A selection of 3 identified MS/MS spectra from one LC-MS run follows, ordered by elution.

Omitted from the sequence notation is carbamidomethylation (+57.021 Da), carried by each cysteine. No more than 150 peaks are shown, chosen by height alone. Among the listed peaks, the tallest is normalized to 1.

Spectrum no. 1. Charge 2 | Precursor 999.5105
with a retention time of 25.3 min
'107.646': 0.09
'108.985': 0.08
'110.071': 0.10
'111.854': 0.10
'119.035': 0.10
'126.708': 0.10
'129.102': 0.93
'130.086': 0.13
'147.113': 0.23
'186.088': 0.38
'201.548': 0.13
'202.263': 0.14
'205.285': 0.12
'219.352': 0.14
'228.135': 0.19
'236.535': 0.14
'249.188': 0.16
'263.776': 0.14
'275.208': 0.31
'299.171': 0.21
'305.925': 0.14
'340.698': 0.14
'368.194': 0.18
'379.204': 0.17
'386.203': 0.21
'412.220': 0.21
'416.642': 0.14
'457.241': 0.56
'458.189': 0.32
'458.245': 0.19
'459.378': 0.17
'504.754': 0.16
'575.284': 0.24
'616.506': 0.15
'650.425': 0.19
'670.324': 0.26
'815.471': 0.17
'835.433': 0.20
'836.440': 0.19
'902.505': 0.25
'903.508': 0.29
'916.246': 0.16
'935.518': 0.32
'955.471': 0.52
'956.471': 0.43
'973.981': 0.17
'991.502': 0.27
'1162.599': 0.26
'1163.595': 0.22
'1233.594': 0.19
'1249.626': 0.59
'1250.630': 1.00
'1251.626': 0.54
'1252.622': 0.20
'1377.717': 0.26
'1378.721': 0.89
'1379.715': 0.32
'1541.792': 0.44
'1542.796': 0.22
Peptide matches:
- ASLNAYKSMESGANANLKK via the M+1 peak, 0.99
Organism: Prevotella intermedia
Measured neutral mass: 1997.006 Da (M+1 peak)
Stretches of unproven order: A1-N4, M9-E10, G12-L17
Peak assignments: y12+ iso1 (1250.630), y1-H2O+ (129.102), y13+ iso1 (1378.721), y12+ (1249.626), b5+ (457.241), y12+ iso2 (1251.626), y13+ iso2 (1379.715), y2+ (275.208), y9+ iso1 (903.508), y13+ (1377.717), y11+ (1162.599), y9+ (902.505), y1+ (147.113), y11+ iso1 (1163.595), b4+ (386.203), internal LNA (299.171), y12+ iso3 (1252.622), b8+ (835.433), b5+ iso1 (458.245), b8+ iso1 (836.440), b4-H2O+ (368.194), y8+ (815.471), y1-NH3+ (130.086)

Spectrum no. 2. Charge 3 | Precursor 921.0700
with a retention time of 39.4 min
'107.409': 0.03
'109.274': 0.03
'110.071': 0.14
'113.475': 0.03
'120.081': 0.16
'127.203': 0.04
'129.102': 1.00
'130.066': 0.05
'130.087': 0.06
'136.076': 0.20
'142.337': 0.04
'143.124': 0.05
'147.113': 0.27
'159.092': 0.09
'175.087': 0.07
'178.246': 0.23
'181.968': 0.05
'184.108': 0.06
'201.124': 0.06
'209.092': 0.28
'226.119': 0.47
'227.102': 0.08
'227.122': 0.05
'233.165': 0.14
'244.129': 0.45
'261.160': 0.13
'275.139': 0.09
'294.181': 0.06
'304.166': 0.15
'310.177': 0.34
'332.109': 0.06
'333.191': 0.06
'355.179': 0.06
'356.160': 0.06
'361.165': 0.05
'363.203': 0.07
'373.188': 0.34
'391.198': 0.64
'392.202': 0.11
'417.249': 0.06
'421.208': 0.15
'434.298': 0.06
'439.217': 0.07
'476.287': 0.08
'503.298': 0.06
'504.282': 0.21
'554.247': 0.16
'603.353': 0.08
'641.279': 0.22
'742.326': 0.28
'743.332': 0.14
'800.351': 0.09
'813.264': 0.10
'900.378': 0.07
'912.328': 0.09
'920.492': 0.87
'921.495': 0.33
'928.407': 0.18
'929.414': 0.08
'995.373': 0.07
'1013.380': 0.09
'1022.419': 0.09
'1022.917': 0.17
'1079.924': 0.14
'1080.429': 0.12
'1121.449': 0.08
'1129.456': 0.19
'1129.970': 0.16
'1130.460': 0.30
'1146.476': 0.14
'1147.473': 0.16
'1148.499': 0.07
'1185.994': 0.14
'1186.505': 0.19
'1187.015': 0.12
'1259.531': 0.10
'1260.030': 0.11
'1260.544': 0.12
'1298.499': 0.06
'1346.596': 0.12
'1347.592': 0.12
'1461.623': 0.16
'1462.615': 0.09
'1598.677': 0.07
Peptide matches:
- DKFIVDDENSHDTVW[Dioxidation]WTSDEYK, 0.90
Organism: Prevotella intermedia
Measured neutral mass: 2760.188 Da
Stretches of unproven order: D1-K2, D7-E8, N9-S10, T13-V14
Peak assignments: y1-H2O+ (129.102), b3+ (391.198), b2-H2O+ (226.119), b2+ (244.129), y2+ (310.177), b3-H2O+ (373.188), y6+ (742.326), y1+ (147.113), y5+ (641.279), b4+ (504.282), imm. Y (136.076), y19++ iso1 (1186.505), y18++ (1129.456), y7+ (928.407), y16++ iso1 (1022.917), y4+ (554.247), y11+ (1461.623), y8+ iso1 (1147.473), imm. F (120.081), y3-H2O+ (421.208), imm. H (110.071), internal FI-CO (233.165), y8+ (1146.476), y6+ iso1 (743.332), y19++ (1185.994), y17++ (1079.924), internal FI (261.160), y17++ iso1 (1080.429), y10+ iso1 (1347.592), y19++ iso2 (1187.015), y10+ (1346.596), b3+ iso1 (392.202), y20++ iso1 (1260.030), y20++ (1259.531), imm. W (159.092), y16++ (1022.419), y11+ iso1 (1462.615), b5+ (603.353), a4+ (476.287), b2-NH3+ (227.102), y7+ iso1 (929.414), a3+ (363.203), y14++ (900.378), y3+ (439.217), y12+ (1598.677), y1-NH3+ (130.087), internal SDE (332.109), internal TV (201.124), b2-H2O+ iso1 (227.122)

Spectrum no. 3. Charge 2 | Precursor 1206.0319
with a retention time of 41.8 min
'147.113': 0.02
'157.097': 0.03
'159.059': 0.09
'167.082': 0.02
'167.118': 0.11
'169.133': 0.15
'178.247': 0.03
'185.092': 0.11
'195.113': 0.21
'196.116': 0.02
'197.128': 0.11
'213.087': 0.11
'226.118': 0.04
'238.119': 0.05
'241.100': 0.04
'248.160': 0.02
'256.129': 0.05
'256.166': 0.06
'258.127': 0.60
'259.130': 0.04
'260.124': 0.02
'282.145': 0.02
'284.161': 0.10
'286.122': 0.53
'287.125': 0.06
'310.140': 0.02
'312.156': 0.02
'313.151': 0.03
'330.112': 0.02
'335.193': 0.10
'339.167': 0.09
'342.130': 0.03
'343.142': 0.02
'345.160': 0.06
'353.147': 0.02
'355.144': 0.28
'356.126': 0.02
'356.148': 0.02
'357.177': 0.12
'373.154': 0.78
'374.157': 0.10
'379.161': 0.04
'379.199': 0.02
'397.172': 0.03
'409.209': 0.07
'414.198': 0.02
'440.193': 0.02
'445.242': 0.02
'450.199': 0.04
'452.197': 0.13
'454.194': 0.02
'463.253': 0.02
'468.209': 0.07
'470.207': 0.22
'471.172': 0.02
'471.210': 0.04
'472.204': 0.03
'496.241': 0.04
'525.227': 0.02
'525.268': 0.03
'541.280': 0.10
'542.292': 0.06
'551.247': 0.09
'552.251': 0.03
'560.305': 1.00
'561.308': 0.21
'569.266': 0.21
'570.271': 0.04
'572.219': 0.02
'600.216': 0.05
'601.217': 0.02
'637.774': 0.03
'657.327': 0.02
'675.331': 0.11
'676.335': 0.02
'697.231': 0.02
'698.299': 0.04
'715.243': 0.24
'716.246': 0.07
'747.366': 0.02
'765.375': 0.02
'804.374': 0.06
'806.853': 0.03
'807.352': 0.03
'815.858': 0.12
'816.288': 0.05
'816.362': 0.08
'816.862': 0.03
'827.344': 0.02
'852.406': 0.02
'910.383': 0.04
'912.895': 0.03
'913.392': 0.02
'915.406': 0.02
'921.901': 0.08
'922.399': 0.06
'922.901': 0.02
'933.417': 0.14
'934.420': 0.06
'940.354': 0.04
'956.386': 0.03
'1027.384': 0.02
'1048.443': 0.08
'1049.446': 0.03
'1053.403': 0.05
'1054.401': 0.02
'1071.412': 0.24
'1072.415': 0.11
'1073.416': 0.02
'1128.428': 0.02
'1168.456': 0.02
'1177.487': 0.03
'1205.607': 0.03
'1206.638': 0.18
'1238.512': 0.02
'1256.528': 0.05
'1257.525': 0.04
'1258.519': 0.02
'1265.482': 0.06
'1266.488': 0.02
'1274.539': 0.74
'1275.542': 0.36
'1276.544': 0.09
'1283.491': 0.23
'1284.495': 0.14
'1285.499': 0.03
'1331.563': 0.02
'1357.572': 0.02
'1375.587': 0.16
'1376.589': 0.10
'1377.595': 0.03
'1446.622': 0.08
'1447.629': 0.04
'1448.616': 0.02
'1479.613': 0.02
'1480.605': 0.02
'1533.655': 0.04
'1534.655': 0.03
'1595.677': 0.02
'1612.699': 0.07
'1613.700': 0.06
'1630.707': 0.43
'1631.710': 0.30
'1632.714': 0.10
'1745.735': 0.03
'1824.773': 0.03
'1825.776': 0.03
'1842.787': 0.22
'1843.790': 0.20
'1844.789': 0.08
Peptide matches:
- [Delta:H(2)C(2)]-CVSPVPDPSATPEDEEDPQSTK, 0.90
Measured neutral mass: 2410.049 Da
Stretches of unproven order: C1-V2
Peak assignments: y5+ (560.305), b3+ (373.154), y11+ (1274.539), a2+ (258.127), b2+ (286.122), y15+ (1630.707), y11+ iso1 (1275.542), y15+ iso1 (1631.710), b3-H2O+ (355.144), internal PEDEED (715.243), b4+ (470.207), y17+ (1842.787), y5+ iso1 (561.308), y17+ iso1 (1843.790), y12+ (1375.587), internal PV-CO (169.133), y8+ (933.417), b4-H2O+ (452.197), internal PSAT (357.177), y15++ (815.858), internal PV (197.128), internal SP (185.092), internal PD (213.087), y6+ (675.331), b3+ iso1 (374.157), internal VSP (284.161), y15+ iso2 (1632.714), y12+ iso1 (1376.589), y3+ (335.193), y11+ iso2 (1276.544), a1+ (159.059), y9+ (1048.443), y17++ (921.901), y13+ (1446.622), y17+ iso2 (1844.789), y15++ iso1 (816.362), internal PEDEED iso1 (716.246), internal PDPSA (468.209), internal PVPD (409.209), y15-H2O+ (1612.699), y7+ (804.374), y15-H2O+ iso1 (1613.700), b2+ iso1 (287.125), y17++ iso1 (922.399), a3+ (345.160), y5-H2O+ (542.292), y8+ iso1 (934.420), internal PSA-H2O (238.119), internal PSA (256.129), y11-H2O+ (1256.528), internal PEDEE (600.216), y14+ (1533.655), y13+ iso1 (1447.629), a2+ iso1 (259.130), internal PQ (226.118), y11-H2O+ iso1 (1257.525), b4+ iso1 (471.210), internal PQS (313.151), y17-NH3+ (1825.776), y9+ iso1 (1049.446), internal PDPS (397.172), y14+ iso1 (1534.655), y17-H2O++ (912.895), y11++ (637.774), y16+ (1745.735), y15-H2O++ (806.853), y15++ iso2 (816.862), y12+ iso2 (1377.595), y17-H2O+ (1824.773), internal SP-CO (157.097), internal PED (342.130), y10+ (1177.487), y15-H2O++ iso1 (807.352), y12-H2O+ (1357.572), internal PDP (310.140), y17-H2O++ iso1 (913.392), y4+ (463.253), y1+ (147.113), internal SAT (260.124), y6+ iso1 (676.335), y2+ (248.160), b3-H2O+ iso1 (356.148), y17++ iso2 (922.901), internal PEDE (471.172), internal VPD (312.156), y6-H2O+ (657.327), y8-H2O+ (915.406), internal PQST (414.198), internal SP-H2O (167.082), y4-H2O+ (445.242), y11-H2O+ iso2 (1258.519), internal PEDEE iso1 (601.217)

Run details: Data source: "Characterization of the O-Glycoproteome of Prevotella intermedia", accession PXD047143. Biological source: Prevotella intermedia ATCC 25611 = DSM 20706. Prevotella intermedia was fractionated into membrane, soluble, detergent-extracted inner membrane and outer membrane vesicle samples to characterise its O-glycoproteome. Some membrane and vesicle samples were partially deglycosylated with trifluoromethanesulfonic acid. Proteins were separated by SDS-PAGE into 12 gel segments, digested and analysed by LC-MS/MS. Experimental condition: strain: ATCC 25611. Proteins were cut into peptides with trypsin. Instrument used: Orbitrap Fusion Lumos.